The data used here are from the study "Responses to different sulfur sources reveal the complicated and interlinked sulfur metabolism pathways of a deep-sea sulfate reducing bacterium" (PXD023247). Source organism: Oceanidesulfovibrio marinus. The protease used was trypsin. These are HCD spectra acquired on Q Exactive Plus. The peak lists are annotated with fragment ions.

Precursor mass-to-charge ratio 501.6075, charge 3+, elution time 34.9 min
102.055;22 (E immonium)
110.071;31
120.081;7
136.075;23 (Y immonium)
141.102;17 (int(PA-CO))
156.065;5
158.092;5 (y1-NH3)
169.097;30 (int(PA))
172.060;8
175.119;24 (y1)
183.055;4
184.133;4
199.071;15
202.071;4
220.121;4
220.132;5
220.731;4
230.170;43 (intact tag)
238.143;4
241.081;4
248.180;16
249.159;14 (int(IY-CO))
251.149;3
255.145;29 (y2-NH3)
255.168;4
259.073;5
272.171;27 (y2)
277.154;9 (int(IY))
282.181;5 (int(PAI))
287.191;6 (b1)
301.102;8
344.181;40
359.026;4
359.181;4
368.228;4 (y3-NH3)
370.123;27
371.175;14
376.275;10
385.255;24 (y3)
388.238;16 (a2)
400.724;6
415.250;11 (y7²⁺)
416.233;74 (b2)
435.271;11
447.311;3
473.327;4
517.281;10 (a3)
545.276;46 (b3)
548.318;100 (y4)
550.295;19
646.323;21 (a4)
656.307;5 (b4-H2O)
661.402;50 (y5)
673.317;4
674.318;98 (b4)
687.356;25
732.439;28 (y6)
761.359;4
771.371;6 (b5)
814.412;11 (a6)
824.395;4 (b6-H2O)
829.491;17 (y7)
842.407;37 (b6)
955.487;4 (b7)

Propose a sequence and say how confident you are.
- [TMT6plex]-GEEEPAIYLPR | 0.99

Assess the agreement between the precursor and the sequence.
The theoretical value, m/z 501.6066, yields a relative error of +1.8 ppm.

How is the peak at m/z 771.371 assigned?
That peak, m/z 771.371, is b5: the first 5 residues (GEEEP), charge 1+.

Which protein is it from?
ATP-dependent RecD-like DNA helicase (DQK91_14530, A0A6P1ZDU4), residues 293 to 303.